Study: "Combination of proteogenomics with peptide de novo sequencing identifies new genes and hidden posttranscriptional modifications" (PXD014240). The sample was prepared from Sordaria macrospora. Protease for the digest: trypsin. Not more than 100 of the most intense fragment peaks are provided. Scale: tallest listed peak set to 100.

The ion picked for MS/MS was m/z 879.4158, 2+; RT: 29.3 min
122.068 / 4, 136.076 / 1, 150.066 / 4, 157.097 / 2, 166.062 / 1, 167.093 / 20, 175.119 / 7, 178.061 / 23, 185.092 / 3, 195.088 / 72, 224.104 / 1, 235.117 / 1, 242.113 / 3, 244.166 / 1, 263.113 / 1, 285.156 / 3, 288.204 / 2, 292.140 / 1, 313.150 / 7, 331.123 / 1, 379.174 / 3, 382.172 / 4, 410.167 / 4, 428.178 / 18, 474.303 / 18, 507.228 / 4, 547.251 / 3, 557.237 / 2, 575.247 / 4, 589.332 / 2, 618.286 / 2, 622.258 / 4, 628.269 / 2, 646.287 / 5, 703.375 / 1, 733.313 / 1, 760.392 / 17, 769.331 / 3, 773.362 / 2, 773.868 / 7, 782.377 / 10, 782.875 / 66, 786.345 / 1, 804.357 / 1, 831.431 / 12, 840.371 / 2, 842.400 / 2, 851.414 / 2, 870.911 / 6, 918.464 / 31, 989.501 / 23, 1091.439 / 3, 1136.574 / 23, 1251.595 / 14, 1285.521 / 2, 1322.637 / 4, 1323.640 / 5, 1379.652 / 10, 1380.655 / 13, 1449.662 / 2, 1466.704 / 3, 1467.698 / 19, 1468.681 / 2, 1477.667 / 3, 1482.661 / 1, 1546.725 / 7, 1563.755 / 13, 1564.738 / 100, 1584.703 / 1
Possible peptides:
#1 GHPSGADFASAGNDSVIR (99%)
Mods: none
Chemical formula: C73H112N24O27
Precursor mass error: +2.4 ppm
Explained intensity: 59%
Protein match: Uncharacterized protein (SMACR_01567, A0A8S9A1I9)
Position in protein: 213-230
Species: Sordaria macrospora
Order not shown by the fragments: G1-H2, S15-V16
Annotated peaks:
157.097,int(PS-CO)
167.093,a2
175.119,y1
185.092,int(PS)
195.088,b2
224.104,int(PSG-H2O)
235.117,int(HP)
242.113,int(PSG)
288.204,y2
292.140,b3
313.150,int(PSGA)
331.123,int(SGAD)
379.174,b4
428.178,int(PSGAD)
474.303,y4
507.228,b6
575.247,int(PSGADF)
589.332,y5
622.258,b7
703.375,y6
760.392,y7
769.331,b8
773.362,y16-H2O++
773.868,y16-NH3++
782.377,y16++
831.431,y8
840.371,b9
842.400,y17-NH3++
870.911,precursor-NH3++
918.464,y9
989.501,y10
1136.574,y11
1251.595,y12
1322.637,y13
1323.640,y13 13C
1379.652,y14
1380.655,y14 13C
1449.662,y15-NH3
1466.704,y15
1546.725,y16-NH3
1563.755,y16